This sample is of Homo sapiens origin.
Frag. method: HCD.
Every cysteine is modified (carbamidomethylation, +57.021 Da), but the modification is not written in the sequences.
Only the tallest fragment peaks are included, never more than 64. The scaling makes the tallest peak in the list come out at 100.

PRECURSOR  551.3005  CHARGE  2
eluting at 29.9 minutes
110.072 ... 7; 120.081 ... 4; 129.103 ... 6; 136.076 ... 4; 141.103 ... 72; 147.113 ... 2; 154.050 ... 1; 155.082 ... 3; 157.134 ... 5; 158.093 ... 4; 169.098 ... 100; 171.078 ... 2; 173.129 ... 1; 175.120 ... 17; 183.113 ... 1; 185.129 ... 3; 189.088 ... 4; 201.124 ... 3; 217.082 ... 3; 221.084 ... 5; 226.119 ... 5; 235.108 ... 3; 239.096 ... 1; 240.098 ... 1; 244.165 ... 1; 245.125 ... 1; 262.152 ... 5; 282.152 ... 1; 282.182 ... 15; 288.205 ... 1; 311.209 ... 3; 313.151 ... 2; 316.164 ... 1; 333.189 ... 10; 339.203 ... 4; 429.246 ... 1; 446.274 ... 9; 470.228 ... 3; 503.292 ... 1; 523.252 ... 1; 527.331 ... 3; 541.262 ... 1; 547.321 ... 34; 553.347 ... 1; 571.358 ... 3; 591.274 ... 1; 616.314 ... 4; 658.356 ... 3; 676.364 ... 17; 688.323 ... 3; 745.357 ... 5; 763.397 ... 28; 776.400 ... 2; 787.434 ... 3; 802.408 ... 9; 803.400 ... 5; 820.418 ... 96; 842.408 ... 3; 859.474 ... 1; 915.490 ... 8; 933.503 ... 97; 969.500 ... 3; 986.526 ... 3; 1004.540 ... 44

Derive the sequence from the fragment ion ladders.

The neutral mass of the precursor (m/z 551.3005, 2+) is 1100.586 Da.

y ions: C-terminus first, starting mass water plus a proton (19.018):
y1 175.120: +156.102 = R
y2 262.152: +87.032 = S
y3 333.189: +71.037 = A
y4 446.274: +113.085 = L/I
y5 547.321: +101.047 = T
y6 676.364: +129.043 = E
y7 763.397: +87.033 = S
y8 820.418: +57.021 = G
y9 933.503: +113.085 = L/I
y10 1004.540: +71.037 = A
What is left from the last y ion to MH+: 97.05 = P

b ladder from the N-terminus, baseline proton = 1.007:
b2 169.098: +168.091 = a gap that fits A + P (order open)
b3 282.182: +113.084 = L/I
b4 339.203: +57.021 = G

With a calculated mass of 1100.583 Da, PALGSETLASR is the matched peptide. Telling L from I takes more than these masses.

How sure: 99%
Annotation:
169.098	b2
933.503	y9
820.418	y8
141.103	a2
1004.540	y10
547.321	y5
763.397	y7
175.120	y1
676.364	y6
282.182	b3
333.189	y3
802.408	y8-H2O
446.274	y4
915.490	y9-H2O
803.400	y8-NH3
262.152	y2
157.134	int AL-CO
189.088	int SE-CO
158.093	y1-NH3
339.203	b4
311.209	a4
986.526	y10-H2O
217.082	int SE
185.129	int AL
658.356	y6-H2O
316.164	y3-NH3
245.125	y2-NH3
429.246	y4-NH3